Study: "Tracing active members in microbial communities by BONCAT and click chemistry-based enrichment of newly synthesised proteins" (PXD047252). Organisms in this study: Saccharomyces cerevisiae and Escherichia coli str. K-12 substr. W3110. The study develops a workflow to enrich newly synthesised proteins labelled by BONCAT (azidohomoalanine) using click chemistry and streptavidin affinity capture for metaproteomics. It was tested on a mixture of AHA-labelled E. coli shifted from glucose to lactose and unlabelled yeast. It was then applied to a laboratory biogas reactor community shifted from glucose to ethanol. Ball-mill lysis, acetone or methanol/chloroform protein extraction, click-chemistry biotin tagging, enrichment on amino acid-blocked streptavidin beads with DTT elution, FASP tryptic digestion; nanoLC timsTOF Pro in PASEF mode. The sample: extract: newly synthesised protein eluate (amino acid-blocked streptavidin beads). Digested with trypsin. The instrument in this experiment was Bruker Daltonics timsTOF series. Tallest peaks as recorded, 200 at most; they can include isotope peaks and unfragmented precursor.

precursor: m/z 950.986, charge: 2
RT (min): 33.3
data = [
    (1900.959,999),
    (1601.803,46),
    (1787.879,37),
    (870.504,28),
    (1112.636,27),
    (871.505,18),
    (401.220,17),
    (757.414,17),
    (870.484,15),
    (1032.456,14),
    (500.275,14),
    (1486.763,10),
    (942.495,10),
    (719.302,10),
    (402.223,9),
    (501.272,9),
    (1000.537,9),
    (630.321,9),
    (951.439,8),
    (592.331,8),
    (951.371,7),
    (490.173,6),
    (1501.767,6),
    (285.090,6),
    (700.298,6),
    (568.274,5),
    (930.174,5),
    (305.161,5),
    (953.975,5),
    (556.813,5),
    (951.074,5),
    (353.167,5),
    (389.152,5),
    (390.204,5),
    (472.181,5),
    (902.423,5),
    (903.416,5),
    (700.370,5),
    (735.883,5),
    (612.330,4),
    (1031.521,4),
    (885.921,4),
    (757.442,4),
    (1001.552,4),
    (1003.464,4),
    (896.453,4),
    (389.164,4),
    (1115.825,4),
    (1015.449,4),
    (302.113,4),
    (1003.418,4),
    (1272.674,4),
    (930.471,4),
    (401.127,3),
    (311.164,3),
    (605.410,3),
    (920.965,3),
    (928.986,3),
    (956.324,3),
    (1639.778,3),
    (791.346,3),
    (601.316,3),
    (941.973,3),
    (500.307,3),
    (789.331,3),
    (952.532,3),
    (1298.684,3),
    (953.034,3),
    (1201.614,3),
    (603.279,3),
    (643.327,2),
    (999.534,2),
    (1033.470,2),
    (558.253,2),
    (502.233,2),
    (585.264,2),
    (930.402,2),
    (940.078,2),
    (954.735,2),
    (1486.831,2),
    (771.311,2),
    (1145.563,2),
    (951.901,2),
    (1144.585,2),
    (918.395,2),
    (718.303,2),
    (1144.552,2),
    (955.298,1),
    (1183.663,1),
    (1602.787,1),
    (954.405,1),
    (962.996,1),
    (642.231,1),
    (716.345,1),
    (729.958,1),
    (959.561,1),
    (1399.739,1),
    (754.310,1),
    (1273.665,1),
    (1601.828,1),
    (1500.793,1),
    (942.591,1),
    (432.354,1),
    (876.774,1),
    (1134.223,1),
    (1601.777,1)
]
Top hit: IWDSTDALELKEVPER (fairly high)
Modifications: none
Intensity explained: 81%
Bond coverage: 12 of 15
Species: Escherichia coli
Neutral mass: 1899.957 Da
Residues the ladder does not order: K11-E12, P14-R16
Fragment ions:
mz,ion
401.220,y3
500.275,y4
757.414,y6
870.504,y7
999.534,y8
1112.636,y9
556.813,y9++
1183.663,y10
592.331,y10++
1298.684,y11
1399.739,y12
700.370,y12++
1486.763,y13
1601.803,y14
1787.879,y15
502.233,b4
603.279,b5
718.303,b6
789.331,b7
902.423,b8
1144.552,b10
885.921,y15-NH3++
585.264,b5-H2O
700.298,b6-H2O
941.973,prec-H2O++
1900.959,prec
402.223,y3 13C
871.505,y7 13C
1145.563,b10 13C